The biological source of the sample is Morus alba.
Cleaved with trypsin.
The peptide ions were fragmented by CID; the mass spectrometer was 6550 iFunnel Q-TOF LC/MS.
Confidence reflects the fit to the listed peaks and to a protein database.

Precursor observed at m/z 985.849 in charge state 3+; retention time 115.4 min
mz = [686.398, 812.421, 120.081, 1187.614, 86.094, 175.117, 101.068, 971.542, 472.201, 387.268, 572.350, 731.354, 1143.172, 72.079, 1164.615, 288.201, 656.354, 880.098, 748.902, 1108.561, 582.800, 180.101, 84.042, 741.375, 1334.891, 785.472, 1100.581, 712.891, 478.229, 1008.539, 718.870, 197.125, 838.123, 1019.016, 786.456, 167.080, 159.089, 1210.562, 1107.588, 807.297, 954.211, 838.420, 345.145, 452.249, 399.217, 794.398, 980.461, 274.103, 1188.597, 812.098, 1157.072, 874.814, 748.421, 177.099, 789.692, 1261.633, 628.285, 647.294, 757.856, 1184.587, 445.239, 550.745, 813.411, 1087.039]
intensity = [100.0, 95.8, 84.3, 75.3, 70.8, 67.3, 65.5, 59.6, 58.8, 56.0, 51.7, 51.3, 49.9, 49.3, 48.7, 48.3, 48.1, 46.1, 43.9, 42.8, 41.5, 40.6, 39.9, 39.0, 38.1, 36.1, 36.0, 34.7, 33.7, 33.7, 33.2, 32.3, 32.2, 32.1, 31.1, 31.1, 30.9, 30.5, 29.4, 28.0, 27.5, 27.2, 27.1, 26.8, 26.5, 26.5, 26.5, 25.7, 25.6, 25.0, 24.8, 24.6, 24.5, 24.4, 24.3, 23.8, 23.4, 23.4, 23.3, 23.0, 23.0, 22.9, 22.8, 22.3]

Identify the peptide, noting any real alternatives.
1. LGEVQDVAPVVGFLASDASEWVNGQVIR (0.99)

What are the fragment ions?
686.398: y6; 812.421: b8; 120.081: imm F; 1187.614: y10; 86.094: imm L/I; 175.117: y1; 971.542: y8; 472.201: EVQD internal; 387.268: y3; 572.350: y5; 72.079: imm V; 1164.615: b12; 288.201: y2; 741.375: b7; 785.472: y7; 1100.581: y9; 1008.539: b10; 159.089: imm W; 1107.588: b11; 399.217: b4; 794.398: b8-H2O; 274.103: ASD internal; 757.856: y14-NH3 2+